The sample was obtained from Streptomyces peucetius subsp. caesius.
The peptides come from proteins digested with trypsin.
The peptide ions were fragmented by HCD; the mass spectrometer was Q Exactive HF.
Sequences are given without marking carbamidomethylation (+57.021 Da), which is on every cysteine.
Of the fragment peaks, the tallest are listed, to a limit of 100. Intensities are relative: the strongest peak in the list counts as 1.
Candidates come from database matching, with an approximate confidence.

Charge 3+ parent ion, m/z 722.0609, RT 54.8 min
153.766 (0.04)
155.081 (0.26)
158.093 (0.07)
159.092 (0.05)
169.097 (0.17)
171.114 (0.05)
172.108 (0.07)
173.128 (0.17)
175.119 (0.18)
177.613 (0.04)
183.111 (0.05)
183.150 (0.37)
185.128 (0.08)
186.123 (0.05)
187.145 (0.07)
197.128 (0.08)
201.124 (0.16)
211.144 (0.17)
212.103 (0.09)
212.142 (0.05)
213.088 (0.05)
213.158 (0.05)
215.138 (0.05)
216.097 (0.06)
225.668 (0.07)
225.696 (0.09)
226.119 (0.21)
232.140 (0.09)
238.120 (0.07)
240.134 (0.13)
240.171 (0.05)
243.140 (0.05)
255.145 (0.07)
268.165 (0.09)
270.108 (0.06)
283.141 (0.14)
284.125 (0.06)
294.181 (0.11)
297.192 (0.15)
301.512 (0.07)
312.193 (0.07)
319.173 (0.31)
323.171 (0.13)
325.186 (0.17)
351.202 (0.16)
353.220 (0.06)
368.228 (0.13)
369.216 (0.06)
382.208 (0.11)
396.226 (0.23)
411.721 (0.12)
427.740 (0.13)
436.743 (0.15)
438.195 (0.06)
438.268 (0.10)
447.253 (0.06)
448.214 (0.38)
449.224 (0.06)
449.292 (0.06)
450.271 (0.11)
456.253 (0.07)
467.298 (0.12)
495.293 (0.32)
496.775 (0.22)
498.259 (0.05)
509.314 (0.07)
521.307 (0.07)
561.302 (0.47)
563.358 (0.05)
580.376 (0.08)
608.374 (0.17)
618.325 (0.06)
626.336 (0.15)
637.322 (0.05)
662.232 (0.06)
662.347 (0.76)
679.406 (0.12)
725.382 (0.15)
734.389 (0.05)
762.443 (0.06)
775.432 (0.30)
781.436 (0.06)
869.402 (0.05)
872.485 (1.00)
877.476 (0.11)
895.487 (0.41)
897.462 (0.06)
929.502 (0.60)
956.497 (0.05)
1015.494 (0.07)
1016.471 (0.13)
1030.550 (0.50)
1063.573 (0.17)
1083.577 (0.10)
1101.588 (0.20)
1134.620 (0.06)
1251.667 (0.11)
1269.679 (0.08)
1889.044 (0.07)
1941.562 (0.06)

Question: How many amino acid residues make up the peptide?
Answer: Peptide length = 23 residues.

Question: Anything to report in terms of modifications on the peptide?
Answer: None.

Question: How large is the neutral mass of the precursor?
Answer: 2163.161 Da, which is the difference m/z − 1.00728 multiplied by 3.

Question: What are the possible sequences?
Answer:
1) LGPGAVLATDPAATGPLTIESGR	near certain, 99%

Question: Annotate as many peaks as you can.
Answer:
m/z 155.081: internal GP
m/z 158.093: y1-NH3
m/z 169.097: internal PA
m/z 171.114: b2
m/z 175.119: y1
m/z 183.150: internal PL-CO
m/z 185.128: internal LA
m/z 187.145: internal LT-CO
m/z 197.128: internal LT-H2O
m/z 211.144: internal PL
m/z 212.103: internal GPG
m/z 213.088: internal DP
m/z 213.158: internal VL
m/z 215.138: internal LT
m/z 216.097: y4-NH3²⁺
m/z 226.119: internal PGA
m/z 232.140: y2
m/z 240.134: internal PAA
m/z 240.171: a3
m/z 268.165: b3
m/z 283.141: internal GPGA
m/z 284.125: internal DPA
m/z 294.181: internal PLT-H2O
m/z 297.192: a4
m/z 312.193: internal PLT
m/z 319.173: y3
m/z 325.186: b4
m/z 368.228: a5
m/z 369.216: internal TGPL
m/z 396.226: b5
m/z 427.740: y8-H2O²⁺
m/z 436.743: y8²⁺
m/z 438.268: internal PGAVL
m/z 448.214: y4
m/z 456.253: y9-H2O²⁺
m/z 467.298: a6
m/z 495.293: b6
m/z 561.302: y5
m/z 608.374: b7
m/z 626.336: y13-H2O²⁺
m/z 662.347: y6
m/z 679.406: b8
m/z 762.443: b9-H2O
m/z 775.432: y7
m/z 872.485: y8
m/z 877.476: b10-H2O
m/z 895.487: b10
m/z 929.502: y9
m/z 1030.550: y10
m/z 1063.573: b12
m/z 1083.577: y11-H2O
m/z 1101.588: y11
m/z 1134.620: b13
m/z 1251.667: y13-H2O
m/z 1269.679: y13

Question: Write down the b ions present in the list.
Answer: b2, b3, b4, b5, b6, b7, b8, b10, b12 and b13.

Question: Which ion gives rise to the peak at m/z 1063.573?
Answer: The signal at m/z 1063.573 corresponds to b12, namely the first 12 residues (LGPGAVLATDPA), charge 1+.

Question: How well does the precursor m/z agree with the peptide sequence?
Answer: Against the calculated m/z of 722.0585, the error is +3.4 ppm.

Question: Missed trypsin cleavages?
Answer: None.